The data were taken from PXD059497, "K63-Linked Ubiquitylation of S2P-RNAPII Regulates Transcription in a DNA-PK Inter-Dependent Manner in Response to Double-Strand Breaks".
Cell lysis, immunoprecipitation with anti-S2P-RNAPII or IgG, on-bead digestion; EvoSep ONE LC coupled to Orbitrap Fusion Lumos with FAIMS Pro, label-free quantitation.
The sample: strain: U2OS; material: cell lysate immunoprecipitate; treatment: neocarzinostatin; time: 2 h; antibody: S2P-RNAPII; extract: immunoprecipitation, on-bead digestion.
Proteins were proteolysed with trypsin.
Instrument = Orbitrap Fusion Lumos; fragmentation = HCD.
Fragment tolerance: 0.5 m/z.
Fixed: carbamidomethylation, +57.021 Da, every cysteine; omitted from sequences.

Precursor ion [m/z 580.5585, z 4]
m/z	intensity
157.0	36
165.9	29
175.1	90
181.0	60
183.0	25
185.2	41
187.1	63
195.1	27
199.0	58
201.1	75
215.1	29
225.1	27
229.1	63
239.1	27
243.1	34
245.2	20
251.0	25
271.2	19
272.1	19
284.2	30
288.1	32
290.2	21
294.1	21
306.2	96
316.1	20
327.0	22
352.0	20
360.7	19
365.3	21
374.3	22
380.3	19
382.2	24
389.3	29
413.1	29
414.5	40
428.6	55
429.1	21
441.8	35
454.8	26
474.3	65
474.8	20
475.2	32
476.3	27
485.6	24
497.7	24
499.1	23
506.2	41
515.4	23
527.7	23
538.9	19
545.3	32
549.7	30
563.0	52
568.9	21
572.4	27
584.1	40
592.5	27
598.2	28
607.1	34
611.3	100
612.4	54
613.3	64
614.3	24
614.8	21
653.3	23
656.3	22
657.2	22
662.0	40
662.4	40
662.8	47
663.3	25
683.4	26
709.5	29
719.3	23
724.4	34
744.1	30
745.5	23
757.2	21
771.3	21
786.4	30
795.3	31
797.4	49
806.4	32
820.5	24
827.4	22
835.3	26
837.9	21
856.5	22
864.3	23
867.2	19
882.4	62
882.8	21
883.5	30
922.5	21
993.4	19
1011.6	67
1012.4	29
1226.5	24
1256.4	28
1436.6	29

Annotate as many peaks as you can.
157.0: y1-H2O, 175.1: y1, 201.1: a2, 229.1: b2, 271.2: y2-NH3, 288.1: y2, 306.2: y5++, 374.3: b6++, 441.8: y12+++ or y8++, 474.3: y4, 563.0: y10++, 598.2: b10++, 611.3: y5, 613.3: y11++, 662.0: y12++, 709.5: y13-H2O++, 719.3: b12++ or a6, 724.4: y6, 837.9: y15++, 882.4: y8, 1011.6: y9, 1012.4: y9 M+1

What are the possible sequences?
VEECKTHLPTIESAIHSVLR
Confidence in the match: very high

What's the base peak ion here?
The peak at m/z 611.3 comes from y5, that is, the last 5 residues (HSVLR), charge 1+.